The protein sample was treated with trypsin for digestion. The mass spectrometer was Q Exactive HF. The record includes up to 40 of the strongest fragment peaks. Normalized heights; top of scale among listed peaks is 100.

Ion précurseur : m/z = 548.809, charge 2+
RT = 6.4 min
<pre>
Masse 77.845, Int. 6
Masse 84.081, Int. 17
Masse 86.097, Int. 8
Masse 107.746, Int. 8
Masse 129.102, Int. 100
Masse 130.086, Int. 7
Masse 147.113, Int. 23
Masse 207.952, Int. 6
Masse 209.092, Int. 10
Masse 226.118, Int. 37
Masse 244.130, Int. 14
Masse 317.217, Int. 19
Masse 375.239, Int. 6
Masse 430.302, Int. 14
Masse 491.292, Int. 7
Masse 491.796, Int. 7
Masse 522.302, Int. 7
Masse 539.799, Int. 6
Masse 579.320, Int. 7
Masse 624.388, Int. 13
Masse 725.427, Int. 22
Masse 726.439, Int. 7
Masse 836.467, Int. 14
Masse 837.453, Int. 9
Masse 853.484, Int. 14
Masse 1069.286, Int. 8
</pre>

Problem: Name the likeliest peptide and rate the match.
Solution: DKQTGHIGIK (near certain)

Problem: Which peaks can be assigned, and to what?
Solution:
- 147.11: y1 +K
- 317.22: y3 +GI
- 430.30: y4 +I
- 624.39: y6 +GH
- 725.43: y7 +T
- 853.48: y8 +Q
- 491.29: y9 2+ +K
- 244.13: b2 +DK
- 129.10: y1-H2O
- 130.09: y1-NH3
- 836.47: y8-NH3
- 226.12: b2-H2O
- 539.80: precursor-H2O 2+
- 84.08: immonium K-NH3
- 86.10: immonium L/I
- 491.80: y9 2+ M+1

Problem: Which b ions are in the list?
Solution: b2.

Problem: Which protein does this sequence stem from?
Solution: Superoxide dismutase (ASPBRDRAFT_43960, A0A1L9UH95), residues 167 to 176.